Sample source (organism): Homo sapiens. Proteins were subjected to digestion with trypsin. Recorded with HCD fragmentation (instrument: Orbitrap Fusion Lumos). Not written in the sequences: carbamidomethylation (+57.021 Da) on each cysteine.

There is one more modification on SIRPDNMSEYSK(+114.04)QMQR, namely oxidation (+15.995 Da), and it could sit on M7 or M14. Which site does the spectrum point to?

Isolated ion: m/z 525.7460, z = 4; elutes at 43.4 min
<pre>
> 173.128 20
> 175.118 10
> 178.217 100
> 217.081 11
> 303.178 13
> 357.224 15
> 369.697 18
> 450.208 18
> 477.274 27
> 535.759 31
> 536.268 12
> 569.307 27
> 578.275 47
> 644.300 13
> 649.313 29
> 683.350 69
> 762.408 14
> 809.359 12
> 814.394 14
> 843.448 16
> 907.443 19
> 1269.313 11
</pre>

It is on M14, making the peptide SIRPDNMSEYSK(+114.04)QM(+15.99)QR. When tested against y7^2 at 535.759, y4 at 578.275 and y6 at 907.443, the placement at M14 holds and the placement at M7 does not.

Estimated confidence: 0.99
Marked peaks: 683.350 = b6; 578.275 = y4; 535.759 = y7^2; 569.307 = b5; 173.128 = a2; 907.443 = y6; 450.208 = y3; 843.448 = y6-64; 357.224 = b3; 814.394 = b7; 303.178 = y2; 217.081 = int. SE; 175.118 = y1